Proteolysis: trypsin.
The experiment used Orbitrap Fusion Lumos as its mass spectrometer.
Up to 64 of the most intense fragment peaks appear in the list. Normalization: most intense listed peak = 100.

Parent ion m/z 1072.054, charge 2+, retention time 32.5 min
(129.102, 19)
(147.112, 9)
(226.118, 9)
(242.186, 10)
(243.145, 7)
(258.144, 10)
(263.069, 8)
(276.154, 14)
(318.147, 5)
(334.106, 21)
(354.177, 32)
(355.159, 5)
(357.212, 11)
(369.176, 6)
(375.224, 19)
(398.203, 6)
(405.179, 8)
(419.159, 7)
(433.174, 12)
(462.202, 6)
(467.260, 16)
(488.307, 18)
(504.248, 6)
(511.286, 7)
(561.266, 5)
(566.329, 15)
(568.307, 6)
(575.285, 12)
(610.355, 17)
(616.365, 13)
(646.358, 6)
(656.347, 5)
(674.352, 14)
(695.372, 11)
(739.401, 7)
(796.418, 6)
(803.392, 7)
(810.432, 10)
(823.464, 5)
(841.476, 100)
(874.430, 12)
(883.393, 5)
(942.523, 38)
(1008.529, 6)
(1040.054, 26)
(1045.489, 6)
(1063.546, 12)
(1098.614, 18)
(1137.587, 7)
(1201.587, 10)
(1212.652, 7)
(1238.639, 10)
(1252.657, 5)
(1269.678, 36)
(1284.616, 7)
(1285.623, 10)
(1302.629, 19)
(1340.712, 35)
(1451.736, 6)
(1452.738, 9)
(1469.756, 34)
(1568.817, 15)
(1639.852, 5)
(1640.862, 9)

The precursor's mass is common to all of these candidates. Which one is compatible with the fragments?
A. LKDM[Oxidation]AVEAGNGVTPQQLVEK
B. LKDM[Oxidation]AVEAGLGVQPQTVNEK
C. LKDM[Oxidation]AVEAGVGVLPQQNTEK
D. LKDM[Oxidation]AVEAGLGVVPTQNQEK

The answer is A.

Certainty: 99%
Identified fragments:
| m/z | ion |
|---|---|
| 129.10 | y_1-H2O |
| 147.11 | y_1 |
| 226.12 | internal PQ |
| 242.19 | b_2 |
| 258.14 | y_2-H2O |
| 263.07 | internal DM[Oxidation] |
| 276.15 | y_2 |
| 318.15 | internal M[Oxidation]AV |
| 334.11 | internal DM[Oxidation]A |
| 354.18 | internal PQQ |
| 357.21 | b_3 |
| 375.22 | y_3 |
| 433.17 | internal DM[Oxidation]AV |
| 462.20 | internal KDM[Oxidation]A |
| 467.26 | internal PQQL |
| 488.31 | y_4 |
| 504.25 | b_4 |
| 511.29 | b_5-CH4SO |
| 566.33 | internal PQQLV |
| 575.29 | b_5 |
| 610.36 | b_6-CH4SO |
| 616.37 | y_5 |
| 646.36 | a_6 |
| 656.35 | b_6-H2O |
| 674.35 | b_6 |
| 695.37 | internal PQQLVE |
| 739.40 | b_7-CH4SO |
| 803.39 | b_7 |
| 810.43 | b_8-CH4SO |
| 823.46 | y_7-H2O |
| 841.48 | y_7 |
| 874.43 | b_8 |
| 942.52 | y_8 |
| 1040.05 | p-CH4SO 2+ |
| 1045.49 | b_10 |
| 1063.55 | p-NH3 2+ |
| 1098.61 | y_10 |
| 1137.59 | b_12-CH4SO |
| 1201.59 | b_12 |
| 1212.65 | y_11 |
| 1238.64 | b_13-CH4SO |
| 1252.66 | y_12-NH3 |
| 1269.68 | y_12 |
| 1284.62 | b_13-H2O |
| 1285.62 | b_13-H2O isotope |
| 1302.63 | b_13 |
| 1340.71 | y_13 |
| 1451.74 | y_14-H2O |
| 1452.74 | y_14-NH3 |
| 1469.76 | y_14 |
| 1568.82 | y_15 |
| 1639.85 | y_16 |
| 1640.86 | y_16 isotope |